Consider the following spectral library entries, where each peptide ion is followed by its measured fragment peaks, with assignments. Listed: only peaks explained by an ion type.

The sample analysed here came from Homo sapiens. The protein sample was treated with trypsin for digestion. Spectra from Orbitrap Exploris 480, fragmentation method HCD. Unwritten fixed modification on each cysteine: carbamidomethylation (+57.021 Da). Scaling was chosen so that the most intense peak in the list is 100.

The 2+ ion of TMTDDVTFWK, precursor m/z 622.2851
(1142.516 5%) y9
(1124.517 3%) y9-H2O
(1011.474 100%) y8
(993.465 4%) y8-H2O
(910.430 21%) y7
(795.398 14%) y6
(680.378 9%) y5
(613.280 12%) prec-H2O^2
(581.308 17%) y4
(562.759 5%) y9-H2O^2
(497.231 2%) y8-H2O^2
(480.259 14%) y3
(334.146 4%) b3
(333.191 21%) y2
(332.107 4%) internal TDD
(249.123 2%) internal TF
(233.094 33%) b2
(205.100 89%) a2
(201.123 4%) internal VT
(173.128 5%) internal VT-CO
(159.091 7%) imm(W)
(147.112 11%) y1
(130.086 5%) y1-NH3
(129.102 6%) y1-H2O
(120.081 7%) imm(F)
Posterior probability: 0.99

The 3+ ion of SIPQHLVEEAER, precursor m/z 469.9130
(982.502 28%) y8
(845.438 23%) y7
(732.349 31%) y6
(633.284 26%) y5
(604.305 41%) y10^2
(547.271 7%) y9-NH3^2
(504.238 8%) y4
(491.752 32%) y8^2
(476.263 12%) internal IPQH
(403.208 12%) y10^3
(363.178 14%) internal PQH
(226.119 14%) internal PQ
(201.124 19%) b2
(175.119 18%) y1
(173.128 100%) a2
(158.092 6%) y1-NH3
(110.072 17%) imm(H)
Posterior probability: 0.99